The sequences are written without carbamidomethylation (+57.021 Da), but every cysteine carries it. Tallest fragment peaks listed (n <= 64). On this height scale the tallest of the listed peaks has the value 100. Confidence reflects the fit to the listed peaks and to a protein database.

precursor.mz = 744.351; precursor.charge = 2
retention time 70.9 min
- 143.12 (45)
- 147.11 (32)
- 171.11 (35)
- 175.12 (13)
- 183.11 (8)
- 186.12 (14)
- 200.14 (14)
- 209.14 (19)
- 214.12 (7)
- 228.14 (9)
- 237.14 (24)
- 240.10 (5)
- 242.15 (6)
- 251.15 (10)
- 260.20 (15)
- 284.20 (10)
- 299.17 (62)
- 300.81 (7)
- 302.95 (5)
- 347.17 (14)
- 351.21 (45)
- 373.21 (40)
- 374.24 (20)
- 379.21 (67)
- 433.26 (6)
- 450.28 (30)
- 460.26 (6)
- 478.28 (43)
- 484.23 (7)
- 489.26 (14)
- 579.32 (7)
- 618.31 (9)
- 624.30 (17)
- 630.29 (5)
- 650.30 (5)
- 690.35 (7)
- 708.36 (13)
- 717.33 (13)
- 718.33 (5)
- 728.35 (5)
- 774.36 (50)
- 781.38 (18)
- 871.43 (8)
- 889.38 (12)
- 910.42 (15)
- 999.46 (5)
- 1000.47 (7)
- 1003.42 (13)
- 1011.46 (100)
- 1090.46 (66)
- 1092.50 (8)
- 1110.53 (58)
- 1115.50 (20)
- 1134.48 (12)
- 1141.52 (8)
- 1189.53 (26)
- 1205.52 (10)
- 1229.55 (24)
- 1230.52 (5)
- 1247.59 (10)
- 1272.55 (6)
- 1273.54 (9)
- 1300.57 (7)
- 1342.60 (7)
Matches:
- GIQVSNDGPCLGS(+27.99)R - fairly high
Mods: formylation on S13; Chemical formula: C59H98N20O23S; Intensity explained: 31%; Backbone bonds with an ion: 10 of 13; Source protein: Long-chain-fatty-acid--CoA ligase 1 (Acsl1, P18163); Residues: 100-113; Taxon: Rattus norvegicus; Observed mass: 1486.687 Da; Residues whose order the peaks leave open: G1-I2, P9-C10, G12-S13
Identified fragments: 143.12: a2, 171.11: b2, 175.12: y1, 299.17: b3, 347.17: y3, 460.26: y4, 650.30: y12-18^2+, 717.33: y6, 774.36: y7, 889.38: y8, 1003.42: y9, 1090.46: y10, 1141.52: b11, 1189.53: y11, 1300.57: y12-17

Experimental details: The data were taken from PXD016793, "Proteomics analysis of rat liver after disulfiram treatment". The sample material stems from Rattus norvegicus. Experimental condition: strain: Sprague-Dawley; material: liver; treatment: disulfiram; dose: 100 mg/kg body weight; medium: standard diet; time: 12 weeks. The peptides result from digestion with trypsin. Data were collected with HCD fragmentation on Q Exactive.